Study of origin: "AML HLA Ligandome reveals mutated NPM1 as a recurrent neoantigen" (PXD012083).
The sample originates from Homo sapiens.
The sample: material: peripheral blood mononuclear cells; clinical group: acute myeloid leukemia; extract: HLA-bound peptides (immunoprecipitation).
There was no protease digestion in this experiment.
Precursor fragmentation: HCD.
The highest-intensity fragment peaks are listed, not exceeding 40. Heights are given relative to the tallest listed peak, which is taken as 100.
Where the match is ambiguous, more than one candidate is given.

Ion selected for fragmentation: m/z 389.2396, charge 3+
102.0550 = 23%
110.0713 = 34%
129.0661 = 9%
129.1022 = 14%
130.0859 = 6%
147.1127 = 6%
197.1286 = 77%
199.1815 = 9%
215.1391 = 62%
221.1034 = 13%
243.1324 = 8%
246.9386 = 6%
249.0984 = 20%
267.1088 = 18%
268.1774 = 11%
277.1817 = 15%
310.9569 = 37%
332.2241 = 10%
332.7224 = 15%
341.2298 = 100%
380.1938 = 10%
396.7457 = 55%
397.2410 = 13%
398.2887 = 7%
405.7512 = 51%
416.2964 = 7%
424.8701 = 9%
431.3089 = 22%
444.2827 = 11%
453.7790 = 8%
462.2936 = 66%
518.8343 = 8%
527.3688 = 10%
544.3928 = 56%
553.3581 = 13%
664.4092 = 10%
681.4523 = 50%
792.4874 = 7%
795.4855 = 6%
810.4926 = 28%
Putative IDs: {"ELLEHIRKK": "99%"}
Mods: none
Theoretical neutral mass: 1164.6979 Da
Mass error: -0.8 ppm
Cleavages seen: 7 of 8
From protein: Ribosomal protein S6 kinase alpha-4 (RPS6KA4, O75676)
Protein's organism: Homo sapiens
Precursor neutral mass: 1164.697 Da
Fragment matches: a(1) (102.0550), imm. H (110.0713), y(1)-H2O (129.1022), y(1)-NH3 (130.0859), y(1) (147.1127), a(2) (215.1391), b(2) (243.1324), int EH-H2O (249.0984), int EH (267.1088), y(5)(2+) (341.2298), int LEH (380.1938), y(6)-H2O(2+) (396.7457), y(6)-NH3(2+) (397.2410), int IRK (398.2887), y(6)(2+) (405.7512), y(3) (431.3089), y(7)-NH3(2+) (453.7790), y(7)(2+) (462.2936), y(8)(2+) (518.8343), y(4)-NH3 (527.3688), y(4) (544.3928), y(5) (681.4523), y(6)-H2O (792.4874), y(6) (810.4926)